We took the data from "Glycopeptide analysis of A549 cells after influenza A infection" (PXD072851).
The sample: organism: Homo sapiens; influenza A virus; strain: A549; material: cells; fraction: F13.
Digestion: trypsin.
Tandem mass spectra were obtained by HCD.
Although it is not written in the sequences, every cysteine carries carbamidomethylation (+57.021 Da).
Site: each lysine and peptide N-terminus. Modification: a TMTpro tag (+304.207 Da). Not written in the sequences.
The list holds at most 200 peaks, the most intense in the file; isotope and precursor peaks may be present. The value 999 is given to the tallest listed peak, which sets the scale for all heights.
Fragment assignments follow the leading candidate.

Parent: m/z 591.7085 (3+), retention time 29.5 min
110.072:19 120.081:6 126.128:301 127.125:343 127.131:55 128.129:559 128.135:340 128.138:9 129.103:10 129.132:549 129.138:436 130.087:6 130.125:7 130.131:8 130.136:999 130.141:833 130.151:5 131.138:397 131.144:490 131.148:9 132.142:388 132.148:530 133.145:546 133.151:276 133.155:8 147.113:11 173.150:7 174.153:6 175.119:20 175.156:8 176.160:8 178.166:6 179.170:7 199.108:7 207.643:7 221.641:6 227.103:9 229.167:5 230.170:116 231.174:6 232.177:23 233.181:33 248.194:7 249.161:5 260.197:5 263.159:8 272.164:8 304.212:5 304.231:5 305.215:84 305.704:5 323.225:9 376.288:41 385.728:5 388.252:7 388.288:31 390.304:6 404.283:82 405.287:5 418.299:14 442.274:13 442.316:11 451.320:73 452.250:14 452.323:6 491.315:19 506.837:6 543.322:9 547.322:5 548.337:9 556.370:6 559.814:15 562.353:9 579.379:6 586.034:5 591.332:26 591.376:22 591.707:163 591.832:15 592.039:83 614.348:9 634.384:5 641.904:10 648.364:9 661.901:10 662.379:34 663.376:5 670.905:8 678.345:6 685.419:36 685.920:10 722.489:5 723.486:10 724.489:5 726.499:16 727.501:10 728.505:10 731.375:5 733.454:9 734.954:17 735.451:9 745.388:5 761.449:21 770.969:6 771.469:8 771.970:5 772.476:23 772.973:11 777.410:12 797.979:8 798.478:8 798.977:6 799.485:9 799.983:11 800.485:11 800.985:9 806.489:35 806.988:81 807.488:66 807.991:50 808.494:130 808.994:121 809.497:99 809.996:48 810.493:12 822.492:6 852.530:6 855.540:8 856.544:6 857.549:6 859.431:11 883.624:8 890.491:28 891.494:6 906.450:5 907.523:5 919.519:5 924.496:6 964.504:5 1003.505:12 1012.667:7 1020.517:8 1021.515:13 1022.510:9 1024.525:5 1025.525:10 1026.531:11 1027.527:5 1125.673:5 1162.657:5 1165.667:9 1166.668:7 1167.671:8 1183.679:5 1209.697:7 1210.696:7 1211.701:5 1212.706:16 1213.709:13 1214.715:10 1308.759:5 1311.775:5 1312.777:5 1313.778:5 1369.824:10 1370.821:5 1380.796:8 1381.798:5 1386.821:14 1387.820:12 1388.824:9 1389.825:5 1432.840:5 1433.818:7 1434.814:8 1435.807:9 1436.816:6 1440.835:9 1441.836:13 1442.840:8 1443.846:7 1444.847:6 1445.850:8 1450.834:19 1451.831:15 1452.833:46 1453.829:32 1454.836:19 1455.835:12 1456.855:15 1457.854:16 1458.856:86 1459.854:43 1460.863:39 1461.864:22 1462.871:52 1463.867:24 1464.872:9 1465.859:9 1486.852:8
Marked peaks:
mz,ion
451.320,y1 +K
883.624,y2 +K
442.316,y2^2
1012.667,y3 +E
506.837,y3^2
556.370,y4^2 +V
641.904,y6^2 +GN
1369.824,y7 +S
685.419,y7^2
404.283,b1 +V
491.315,b2 +S
548.337,b3 +G
662.379,b4 +N
761.449,b5 +V
890.491,b6 +E
661.901,b7^2 +K
376.288,a1
634.384,a4
733.454,a5
586.034,prec-NH3^3
591.707,prec^3
305.215,intact tag
126.128,tag reporter
127.125,tag reporter
127.131,tag reporter
128.129,tag reporter
128.135,tag reporter
128.138,tag reporter
129.132,tag reporter
129.138,tag reporter
130.131,tag reporter
130.136,tag reporter
130.141,tag reporter
131.138,tag reporter
131.144,tag reporter
131.148,tag reporter
132.142,tag reporter
132.148,tag reporter
133.145,tag reporter
133.151,tag reporter
133.155,tag reporter
405.287,b1+i
452.323,y1+i
592.039,prec^3+i
685.920,y7^2+i
891.494,b6+i
1370.821,y7+i
Peptide candidates:
#1 VSGNVEKK 0.99
Mods: only the fixed ones
Formula: C60[13C]21H140N14[15N]6O22
Mass error: +3.3 ppm
Backbone bonds with an ion: 7 of 7
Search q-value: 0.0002
From protein: Exportin-2 (CSE1L, P55060)
Precursor neutral mass: 1772.104 Da
Order taken from the database: none
Another precursor seems to contribute: HTLNPEETSSVVR, charge 3, m/z 591.65; its peaks: y1 175.119, b2 543.322, y5 547.322, y6 648.364, y7 777.410, y8 906.450, y9 1003.505